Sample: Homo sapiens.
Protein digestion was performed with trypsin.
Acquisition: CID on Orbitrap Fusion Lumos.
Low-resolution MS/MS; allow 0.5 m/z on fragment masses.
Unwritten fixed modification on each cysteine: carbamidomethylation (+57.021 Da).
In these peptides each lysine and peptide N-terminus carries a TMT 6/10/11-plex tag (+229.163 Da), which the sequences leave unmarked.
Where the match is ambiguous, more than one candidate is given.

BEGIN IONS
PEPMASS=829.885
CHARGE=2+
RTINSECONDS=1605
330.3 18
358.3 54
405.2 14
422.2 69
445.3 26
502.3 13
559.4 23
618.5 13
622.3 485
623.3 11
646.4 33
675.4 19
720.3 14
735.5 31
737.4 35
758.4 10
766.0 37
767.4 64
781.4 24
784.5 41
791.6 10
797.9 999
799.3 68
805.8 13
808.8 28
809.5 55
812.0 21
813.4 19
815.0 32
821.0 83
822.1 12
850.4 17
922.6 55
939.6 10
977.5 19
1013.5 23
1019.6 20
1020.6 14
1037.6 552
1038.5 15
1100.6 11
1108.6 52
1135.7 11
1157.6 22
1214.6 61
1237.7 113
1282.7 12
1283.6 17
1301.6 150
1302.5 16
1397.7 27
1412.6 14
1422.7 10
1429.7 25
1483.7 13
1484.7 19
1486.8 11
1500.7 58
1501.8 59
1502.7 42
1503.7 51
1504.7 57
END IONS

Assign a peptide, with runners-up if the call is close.
QSGGSYLDAECSR (99%)

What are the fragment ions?
1037.6 b8; 622.3 y5; 1301.6 y12; 1237.7 b10; 821.0 p-H2O^2+; 422.2 y3; 1214.6 y11; 922.6 b7; 809.5 b6; 358.3 b1; 1108.6 b9; 737.4 y6; 646.4 b5; 1397.7 b11; 445.3 b2; 781.4 a6; 1013.5 y8; 559.4 b4; 1157.6 y10; 1019.6 b8-H2O; 1484.7 b12; 1302.5 y12 iso1; 1038.5 b8 iso1; 623.3 y5 iso1

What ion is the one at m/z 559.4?
The peak at m/z 559.4 is assigned to b4, which represents the first 4 residues (QSGG), charge 1+.